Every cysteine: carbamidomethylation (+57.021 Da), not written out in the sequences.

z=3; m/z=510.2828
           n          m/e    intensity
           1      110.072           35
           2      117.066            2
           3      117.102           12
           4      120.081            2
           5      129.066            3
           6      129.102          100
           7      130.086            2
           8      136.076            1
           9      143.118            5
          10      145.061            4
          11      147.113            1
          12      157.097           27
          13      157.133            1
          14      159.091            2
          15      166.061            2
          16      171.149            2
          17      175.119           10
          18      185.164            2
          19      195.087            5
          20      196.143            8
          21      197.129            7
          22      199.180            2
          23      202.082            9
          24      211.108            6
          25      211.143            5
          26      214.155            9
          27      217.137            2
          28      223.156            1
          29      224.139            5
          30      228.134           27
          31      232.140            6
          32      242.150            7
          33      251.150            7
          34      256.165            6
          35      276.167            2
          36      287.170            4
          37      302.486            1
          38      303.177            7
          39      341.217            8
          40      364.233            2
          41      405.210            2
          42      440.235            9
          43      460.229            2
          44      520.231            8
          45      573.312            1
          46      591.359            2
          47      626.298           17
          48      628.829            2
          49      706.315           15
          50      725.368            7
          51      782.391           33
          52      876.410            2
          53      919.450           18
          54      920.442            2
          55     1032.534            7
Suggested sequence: GVVQLLHGVGEHAGR
Est. probability: 0.99
Modifications: none | Error: -0.3 ppm | Matched intensity: 74% | Precursor neutral mass: 1527.827 Da | Order not shown by the fragments: G1-V2, G10-E11
Assignments: 129.102: a2 | 110.072: imm H | 782.391: y8 | 157.097: b2 | 228.134: int(VQ) | 919.450: y9 | 626.298: y6 | 175.119: y1 | 440.235: y4 | 214.155: int(QL-CO) | 341.217: int(VQL) | 725.368: y7 | 251.150: int(LH) | 242.150: int(QL) | 303.177: y3 | 1032.534: y10 | 232.140: y2 | 256.165: b3 | 195.087: int(HG) | 129.066: int(AG) | 364.233: int(LLH) | 460.229: y9++ | 628.829: y12-NH3++ | 223.156: int(LH-CO) | 573.312: y11++

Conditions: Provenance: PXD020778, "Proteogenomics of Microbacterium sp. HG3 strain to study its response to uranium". Sample origin: Microbacterium sp. Sample details: strain: HG3. Proteolysis: trypsin. Spectrometer: Q Exactive HF.